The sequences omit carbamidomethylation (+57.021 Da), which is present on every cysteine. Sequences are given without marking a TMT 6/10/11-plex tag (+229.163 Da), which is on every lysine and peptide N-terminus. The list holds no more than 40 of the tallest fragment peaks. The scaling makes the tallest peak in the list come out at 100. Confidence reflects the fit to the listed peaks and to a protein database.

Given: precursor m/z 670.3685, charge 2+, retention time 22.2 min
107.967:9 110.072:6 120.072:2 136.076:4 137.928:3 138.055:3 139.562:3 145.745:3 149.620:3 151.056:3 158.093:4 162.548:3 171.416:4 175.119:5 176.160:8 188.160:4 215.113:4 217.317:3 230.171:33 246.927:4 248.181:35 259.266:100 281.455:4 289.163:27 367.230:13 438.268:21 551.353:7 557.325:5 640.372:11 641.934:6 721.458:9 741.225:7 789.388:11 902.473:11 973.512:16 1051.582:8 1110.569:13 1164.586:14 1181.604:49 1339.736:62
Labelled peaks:
175.12  y1
289.16  y3
789.39  y8
902.47  y9
973.51  y10
367.23  b1
438.27  b2
551.35  b3
721.46  b5
1051.58  b8
158.09  y1-NH3
215.11  y2-NH3
1339.74  precursor
110.07  imm(H)
230.17  tag ion
Ranked matches:
  HAIGLQSDGGR, 0.99
Monoisotopic mass: 1338.7207 Da
Bonds covered: 6 of 10
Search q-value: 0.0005
Protein: PTS system glucose-specific EIICBA component (ptsG, P20166)
Protein positions: 605-615
Taxon: Bacillus subtilis
Measured neutral mass: 1338.722 Da
Order taken from the database: G4-L5, Q6-D8

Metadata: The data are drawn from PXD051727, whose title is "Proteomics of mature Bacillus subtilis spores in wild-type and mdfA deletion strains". Organism of origin: Bacillus subtilis PY79. Conditions of this sample: strain: PY79; material: mature spores; extract: high pH reversed-phase peptide fraction; fraction: 6. The proteins underwent trypsin digestion. Which instrument? Orbitrap Fusion.